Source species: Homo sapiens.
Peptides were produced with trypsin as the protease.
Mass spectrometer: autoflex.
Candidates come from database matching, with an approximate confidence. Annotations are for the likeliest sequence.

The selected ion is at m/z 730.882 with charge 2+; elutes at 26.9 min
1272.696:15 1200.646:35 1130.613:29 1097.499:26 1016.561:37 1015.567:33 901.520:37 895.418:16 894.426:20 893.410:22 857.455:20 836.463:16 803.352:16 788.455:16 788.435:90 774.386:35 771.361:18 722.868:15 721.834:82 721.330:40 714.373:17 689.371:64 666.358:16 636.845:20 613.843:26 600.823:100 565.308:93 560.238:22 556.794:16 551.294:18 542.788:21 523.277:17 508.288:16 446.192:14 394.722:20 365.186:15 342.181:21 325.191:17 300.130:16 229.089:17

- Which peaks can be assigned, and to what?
  446.192 [y5] | 560.238 [y6] | 365.186 [b4] | 689.371 [b7] | 788.435 [b8] | 394.722 [b8++] | 901.520 [b9] | 1015.567 [b10] | 508.288 [b10++] | 565.308 [b11++] | 1200.646 [b12] | 600.823 [b12++] | 556.794 [b11-NH3++] | 229.089 [internal-NN] | 300.130 [internal-NNA]

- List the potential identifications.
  {"VAGHPNIVINNAAGN": "high"}

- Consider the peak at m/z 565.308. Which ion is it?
  That's b11++ at m/z 565.308, in other words the first 11 residues (VAGHPNIVINN), charge 2+.

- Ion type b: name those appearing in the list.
  b4, b7, b8, b9, b10, b11 and b12.

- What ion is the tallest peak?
  That's b12++ at m/z 600.823, in other words the first 12 residues (VAGHPNIVINNA), charge 2+.

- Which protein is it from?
  2,4-dienoyl-CoA reductase [(3E)-enoyl-CoA-producing], mitochondrial (DECR1, Q16698), residues 134 to 148.